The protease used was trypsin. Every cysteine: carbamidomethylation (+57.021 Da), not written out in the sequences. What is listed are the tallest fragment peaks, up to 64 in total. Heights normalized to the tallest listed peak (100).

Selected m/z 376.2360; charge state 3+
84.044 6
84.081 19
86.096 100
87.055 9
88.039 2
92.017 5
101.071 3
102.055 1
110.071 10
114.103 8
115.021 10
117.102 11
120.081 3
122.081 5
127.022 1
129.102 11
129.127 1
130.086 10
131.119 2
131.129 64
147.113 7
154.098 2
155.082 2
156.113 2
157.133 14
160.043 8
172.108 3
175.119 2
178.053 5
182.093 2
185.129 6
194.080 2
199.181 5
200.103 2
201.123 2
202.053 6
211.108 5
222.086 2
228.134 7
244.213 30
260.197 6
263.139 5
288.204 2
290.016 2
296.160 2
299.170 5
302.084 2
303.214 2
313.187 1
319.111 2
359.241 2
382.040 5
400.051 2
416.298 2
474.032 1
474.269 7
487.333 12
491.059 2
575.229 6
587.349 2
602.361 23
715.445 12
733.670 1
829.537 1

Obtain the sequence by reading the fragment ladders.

The precursor sits at m/z 376.2360 with charge 3+, so the neutral mass is 1125.686 Da.

Start at 19.018 (water plus a proton) and follow the y series from the C-terminus:
y1 147.113: +128.095 = K
y2 303.214: +156.101 = R
y3 416.298: +113.084 = L/I
y4 487.333: +71.035 = A
y5 602.361: +115.028 = D
y6 715.445: +113.084 = L/I
From the end of the y ladder to the whole peptide (MH+): 411.25 = a gap, left open

For the b series, read from the N-terminus and start from a proton (1.007):
b2 228.134: +227.127 = possibly A + R, or L/I + N, or Q + V (order not shown)
b3 299.170: +71.036 = A

Across the two ladders, b 299.170 to the complement of y 715.445: 113.09 = L/I

Putting the steps together: {227.127}ALLDALRK. This is not a full sequence. L is written for L/I.

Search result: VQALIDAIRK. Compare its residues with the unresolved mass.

VQ accounts for the 227.127 gap (calc. 227.127).
Its calculated mass is 1125.687 Da, and the precursor gives 1125.686.

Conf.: very strong
Marked peaks:
imm. L/I	86.096
y5	602.361
imm. K-NH3	84.081
y4	487.333
y6	715.445
y1-H2O	129.102
y1-NH3	130.086
y1	147.113
b2	228.134
imm. Q-NH3	84.044
b3	299.170
b2-NH3	211.108
imm. Q	101.071
y3	416.298
imm. D	88.039
y2	303.214
internal QAL	313.187